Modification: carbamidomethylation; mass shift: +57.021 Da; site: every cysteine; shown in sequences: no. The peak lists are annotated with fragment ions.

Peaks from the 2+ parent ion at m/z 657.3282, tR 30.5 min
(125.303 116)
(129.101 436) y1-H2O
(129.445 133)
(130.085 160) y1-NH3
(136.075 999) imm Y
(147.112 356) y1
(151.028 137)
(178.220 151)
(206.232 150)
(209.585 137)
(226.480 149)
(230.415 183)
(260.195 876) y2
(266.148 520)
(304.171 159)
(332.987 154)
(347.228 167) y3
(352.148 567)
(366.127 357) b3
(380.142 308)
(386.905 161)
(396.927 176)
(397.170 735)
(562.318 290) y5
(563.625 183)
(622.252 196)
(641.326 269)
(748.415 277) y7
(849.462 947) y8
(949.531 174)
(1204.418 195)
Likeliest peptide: SDYVTSVSQSLK
Conf.: 0.99
Chemical formula: C56H92N14O22
Monoisotopic mass: 1312.6511 Da
Mass error: -7.0 ppm
Matched intensity: 50%
Backbone bonds with an ion: 7 of 11
Source protein: Candidate alpha-glycosyltransferase Glycosyltransferase family 4 (Fjoh_4580, A5FB42)
Taxon: Flavobacterium johnsoniae
Order not fixed by the main ion series: S1-Y3, S6-V7, S8-Q9

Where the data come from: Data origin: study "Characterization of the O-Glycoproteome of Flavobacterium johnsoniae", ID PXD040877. The sample was obtained from Flavobacterium johnsoniae UW101. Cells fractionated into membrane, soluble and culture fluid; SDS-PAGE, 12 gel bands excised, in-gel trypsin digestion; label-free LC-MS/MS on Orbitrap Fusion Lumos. Recorded for this sample: strain: UW101; material: soluble fraction; extract: SDS-PAGE gel bands, trypsin digest. The sample was digested using trypsin. MS/MS acquired on Orbitrap Fusion Lumos.